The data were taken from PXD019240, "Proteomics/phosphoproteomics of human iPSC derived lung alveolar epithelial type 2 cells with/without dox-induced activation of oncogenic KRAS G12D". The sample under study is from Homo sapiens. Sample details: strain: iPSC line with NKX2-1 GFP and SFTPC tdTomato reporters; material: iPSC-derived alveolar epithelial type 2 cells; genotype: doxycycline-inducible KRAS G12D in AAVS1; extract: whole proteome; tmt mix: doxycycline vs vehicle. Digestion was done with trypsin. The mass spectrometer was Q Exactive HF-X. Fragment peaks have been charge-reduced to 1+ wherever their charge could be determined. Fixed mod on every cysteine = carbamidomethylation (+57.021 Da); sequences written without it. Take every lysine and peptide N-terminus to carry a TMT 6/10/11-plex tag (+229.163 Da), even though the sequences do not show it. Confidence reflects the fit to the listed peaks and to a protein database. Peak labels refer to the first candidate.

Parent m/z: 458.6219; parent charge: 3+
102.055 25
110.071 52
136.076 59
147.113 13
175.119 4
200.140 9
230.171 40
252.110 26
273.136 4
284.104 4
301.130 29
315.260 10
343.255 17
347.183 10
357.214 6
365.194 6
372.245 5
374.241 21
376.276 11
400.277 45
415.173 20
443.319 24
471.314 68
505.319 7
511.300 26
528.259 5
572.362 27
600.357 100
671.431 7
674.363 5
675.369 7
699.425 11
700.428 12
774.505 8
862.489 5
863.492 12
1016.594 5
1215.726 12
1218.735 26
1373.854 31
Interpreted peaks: y(1) 376.28; y(2) 505.32; y(4) 774.51; b(2) 372.25; b(4) 600.36; a(4) 572.36; prec 1373.85; immonium E 102.06; whole tag 230.17
Possible sequences:
1. AALDRLEK (prob. 75%)
Precursor neutral mass: 1372.844 Da